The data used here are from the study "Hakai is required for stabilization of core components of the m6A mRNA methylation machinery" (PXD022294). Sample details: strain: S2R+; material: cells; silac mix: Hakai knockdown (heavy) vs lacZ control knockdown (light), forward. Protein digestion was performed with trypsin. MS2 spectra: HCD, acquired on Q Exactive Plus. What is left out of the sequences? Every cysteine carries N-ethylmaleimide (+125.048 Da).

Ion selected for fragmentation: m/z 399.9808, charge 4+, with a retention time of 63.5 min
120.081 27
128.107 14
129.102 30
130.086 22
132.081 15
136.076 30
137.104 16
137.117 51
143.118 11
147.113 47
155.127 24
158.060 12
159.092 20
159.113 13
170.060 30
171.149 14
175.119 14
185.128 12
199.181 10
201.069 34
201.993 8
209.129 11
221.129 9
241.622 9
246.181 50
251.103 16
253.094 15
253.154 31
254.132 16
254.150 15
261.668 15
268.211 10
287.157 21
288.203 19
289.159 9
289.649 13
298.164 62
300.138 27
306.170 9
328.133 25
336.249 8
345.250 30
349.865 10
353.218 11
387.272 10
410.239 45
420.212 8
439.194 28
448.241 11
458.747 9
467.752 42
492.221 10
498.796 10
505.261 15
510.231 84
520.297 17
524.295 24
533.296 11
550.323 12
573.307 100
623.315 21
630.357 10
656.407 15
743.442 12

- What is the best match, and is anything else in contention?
  WK(+8.01)GGILDYK(+8.01)DHLK(+8.01) [near certain]

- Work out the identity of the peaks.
  y1-H2O = 137.117, y6 2+ = 410.239, y7 2+ = 467.752, immonium Y = 136.076, y1 = 155.127, y8 2+ = 524.295, immonium W = 159.092, y4 = 520.297, y5 = 656.407, b5 = 550.323, b5-NH3 = 533.296, y8 3+ = 349.865, y2 = 268.211, y7-H2O 2+ = 458.747, b2-NH3 = 306.170, b4-NH3 = 420.212